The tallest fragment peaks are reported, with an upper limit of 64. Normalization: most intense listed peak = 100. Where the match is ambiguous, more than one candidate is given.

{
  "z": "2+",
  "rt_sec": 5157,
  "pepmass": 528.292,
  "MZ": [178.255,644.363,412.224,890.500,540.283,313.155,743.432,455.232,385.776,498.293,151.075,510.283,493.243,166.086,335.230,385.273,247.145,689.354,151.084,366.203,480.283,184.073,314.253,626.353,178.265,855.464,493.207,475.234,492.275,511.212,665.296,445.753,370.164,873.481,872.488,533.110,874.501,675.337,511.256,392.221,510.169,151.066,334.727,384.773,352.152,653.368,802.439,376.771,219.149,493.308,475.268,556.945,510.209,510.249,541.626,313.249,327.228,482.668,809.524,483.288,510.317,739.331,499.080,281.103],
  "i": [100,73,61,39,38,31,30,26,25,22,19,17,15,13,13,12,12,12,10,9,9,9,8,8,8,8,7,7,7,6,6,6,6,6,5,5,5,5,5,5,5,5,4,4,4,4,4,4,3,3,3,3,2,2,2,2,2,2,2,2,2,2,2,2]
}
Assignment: LTSTLQVFF [99%]
Modifications: none
Share of listed intensity explained: 44%
Backbone bonds with an ion: 5 of 8
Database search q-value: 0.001
From protein: Protein AAR2 homolog (AAR2, Q9Y312)
Protein's organism: Homo sapiens
Interpreted peaks: 166.086 [y1], 219.149 [VF-CO internal], 247.145 [VF internal], 313.155 [y2], 412.224 [y3], 498.293 [b5-H2O], 540.283 [y4], 626.353 [b6-H2O], 644.363 [b6], 653.368 [y5], 743.432 [b7], 872.488 [b8-H2O], 873.481 [b8-NH3], 890.500 [b8]

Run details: The sample derives from Homo sapiens. Tissue lysed in CHAPS buffer; HLA-I (W6/32) and HLA-II (Tü39/L243) immunoaffinity purification, TFA elution, ultrafiltration; some ZipTip C18 desalted, others direct injection; label-free DDA on Orbitrap Fusion Lumos. Conditions of this sample: material: brain tumor tissue; clinical group: medulloblastoma; extract: HLA class I immunoprecipitation (W6/32). Protease: none. The measurements used Orbitrap Fusion Lumos as the mass spectrometer and CID for fragmentation.